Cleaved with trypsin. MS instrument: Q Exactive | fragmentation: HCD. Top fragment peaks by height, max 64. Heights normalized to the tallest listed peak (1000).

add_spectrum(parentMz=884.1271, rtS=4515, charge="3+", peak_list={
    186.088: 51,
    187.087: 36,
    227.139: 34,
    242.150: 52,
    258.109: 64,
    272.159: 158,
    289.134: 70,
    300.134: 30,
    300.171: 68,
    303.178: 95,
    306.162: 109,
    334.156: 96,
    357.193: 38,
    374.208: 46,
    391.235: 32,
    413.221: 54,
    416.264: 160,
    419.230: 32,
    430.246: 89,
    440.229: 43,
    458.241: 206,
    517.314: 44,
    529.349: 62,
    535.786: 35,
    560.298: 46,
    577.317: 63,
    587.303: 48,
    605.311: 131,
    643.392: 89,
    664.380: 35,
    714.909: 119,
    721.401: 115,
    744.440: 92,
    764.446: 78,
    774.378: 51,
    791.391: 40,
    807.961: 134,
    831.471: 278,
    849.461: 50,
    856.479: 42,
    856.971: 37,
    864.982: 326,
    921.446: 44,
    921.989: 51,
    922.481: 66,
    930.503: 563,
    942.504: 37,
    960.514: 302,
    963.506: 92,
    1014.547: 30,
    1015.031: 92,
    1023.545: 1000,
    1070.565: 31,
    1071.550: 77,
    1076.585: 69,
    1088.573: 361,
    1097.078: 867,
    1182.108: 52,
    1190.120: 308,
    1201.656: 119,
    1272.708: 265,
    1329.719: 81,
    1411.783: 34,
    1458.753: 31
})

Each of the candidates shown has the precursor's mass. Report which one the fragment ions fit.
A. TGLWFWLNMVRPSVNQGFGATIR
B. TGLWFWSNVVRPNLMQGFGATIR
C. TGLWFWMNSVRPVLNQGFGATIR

C fits best. How many b and y ions does each candidate match? 14 for A, 13 for B and 19 for C.

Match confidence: secure, 99%
Matched peaks: y18++ 1023.55, y19++ 1097.08, y17++ 930.50, y19-NH3++ 1088.57, y16++ 864.98, y20++ 1190.12, y12+ 1272.71, b4+ 458.24, b3+ 272.16, y15++ 807.96, b5+ 605.31, y13++ 714.91, y7+ 721.40, internal-WF-CO 306.16, internal-WF 334.16, y9+ 963.51, y18-NH3++ 1015.03, a4+ 430.25, y14++ 764.45, y10+ 1076.59, internal-LW 300.17, a5+ 577.32, y17-NH3++ 921.99, internal-QG 186.09, y8+ 849.46, b5-H2O+ 587.30, y5+ 517.31, b4-H2O+ 440.23, b6+ 791.39, internal-GLW 357.19, y6+ 664.38, y13-NH3+ 1411.78, internal-NQG 300.13, y18-H2O++ 1014.55